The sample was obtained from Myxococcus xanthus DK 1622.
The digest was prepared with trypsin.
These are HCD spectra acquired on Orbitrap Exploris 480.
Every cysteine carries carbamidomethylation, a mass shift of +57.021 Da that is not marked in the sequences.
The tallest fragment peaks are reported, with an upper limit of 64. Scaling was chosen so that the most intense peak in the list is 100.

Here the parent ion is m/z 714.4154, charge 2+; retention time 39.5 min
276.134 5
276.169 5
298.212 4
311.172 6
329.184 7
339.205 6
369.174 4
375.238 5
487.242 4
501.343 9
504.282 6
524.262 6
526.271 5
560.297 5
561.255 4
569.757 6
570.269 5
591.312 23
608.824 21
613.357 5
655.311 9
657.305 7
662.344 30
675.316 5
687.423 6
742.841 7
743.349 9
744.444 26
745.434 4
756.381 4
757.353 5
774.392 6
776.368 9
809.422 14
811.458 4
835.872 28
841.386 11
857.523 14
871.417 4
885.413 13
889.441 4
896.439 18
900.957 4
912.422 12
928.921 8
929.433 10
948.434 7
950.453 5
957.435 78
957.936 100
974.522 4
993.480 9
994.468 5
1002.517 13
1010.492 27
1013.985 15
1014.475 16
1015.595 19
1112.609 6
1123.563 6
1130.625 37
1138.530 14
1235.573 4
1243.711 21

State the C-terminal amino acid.
Lysine, symbol K.

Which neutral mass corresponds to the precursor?
It comes to 1426.816 Da, via (m/z − 1.00728) × 2.

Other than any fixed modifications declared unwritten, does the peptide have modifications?
None.

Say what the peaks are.
298.212 is b3, 501.343 is y5, 613.357 is y12-H2O++, 687.423 is y6, 744.444 is y7, 857.523 is y8, 1015.595 is y10, 1112.609 is y11-H2O, 1130.625 is y11, 1243.711 is y12

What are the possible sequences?
ALLDGTLGWGALLK [firm]
Probably mixed in: NTINTMVDQLNSFASEVTR, charge 3, m/z 714.01; its peaks: 276.169 is y2, 329.184 is b3, 375.238 is y3, 504.282 is y4, 591.312 is y5, 675.316 is b6, 809.422 is y7, 1010.492 is y9